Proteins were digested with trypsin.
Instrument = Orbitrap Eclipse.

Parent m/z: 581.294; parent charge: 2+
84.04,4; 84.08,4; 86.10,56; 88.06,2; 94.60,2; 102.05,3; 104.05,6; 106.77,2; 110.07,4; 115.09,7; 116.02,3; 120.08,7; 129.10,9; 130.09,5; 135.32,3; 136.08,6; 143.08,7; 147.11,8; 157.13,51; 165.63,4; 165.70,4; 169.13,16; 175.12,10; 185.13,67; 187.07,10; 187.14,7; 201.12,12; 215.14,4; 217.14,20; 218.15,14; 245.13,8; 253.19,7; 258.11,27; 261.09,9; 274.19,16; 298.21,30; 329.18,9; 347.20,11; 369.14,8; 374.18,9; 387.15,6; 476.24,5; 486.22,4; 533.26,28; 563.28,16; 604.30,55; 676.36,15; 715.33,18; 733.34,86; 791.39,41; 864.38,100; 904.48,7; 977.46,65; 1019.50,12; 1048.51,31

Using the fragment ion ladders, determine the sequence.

Since the precursor at m/z 581.294 has charge 2+, its neutral mass is 1160.573 Da.

With water plus a proton (19.018) as the starting point, the y ladder from the C-terminus reads:
y1 147.11: +128.09 = K
y2 218.15: +71.04 = A
y3 347.20: +129.05 = E
y(n) 533.26: +186.06 = maybe W, or A + D, or E + G; order not shown
y(n) 604.30: +71.04 = A
y(n) 733.34: +129.04 = E
y(n) 864.38: +131.04 = M
y(n) 977.46: +113.08 = L/I
y(n) 1048.51: +71.05 = A
Subtracting the last y ion from MH+: 113.07 = L/I

b ladder from the N-terminus, baseline proton = 1.007:
b2 185.13: +184.12 = maybe A + L/I; order not shown
b3 298.21: +113.08 = L/I

Reading, N- to C-terminus: LALMEA{186.06}EAK (unresolved stretches are given as masses). Any L could be I.

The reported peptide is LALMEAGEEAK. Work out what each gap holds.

GE accounts for the 186.06 gap (calc. 186.064).
Peptide mass: 1160.575 Da (calculated).

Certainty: 0.99
Identified fragments: 84.04 immonium E-H2O; 84.08 immonium K-NH3; 86.10 immonium L/I; 102.05 immonium E; 104.05 immonium M; 129.10 y1-H2O; 130.09 y1-NH3; 147.11 y1; 157.13 a2; 185.13 b2; 187.07 int GE; 201.12 y2-NH3; 217.14 int LM-CO; 218.15 y2; 245.13 int LM; 258.11 int EAG; 261.09 int ME; 298.21 b3; 329.18 y3-H2O; 347.20 y3; 374.18 int LME; 387.15 int EAGE; 533.26 y5; 604.30 y6; 715.33 y7-H2O; 733.34 y7; 864.38 y8; 977.46 y9; 1048.51 y10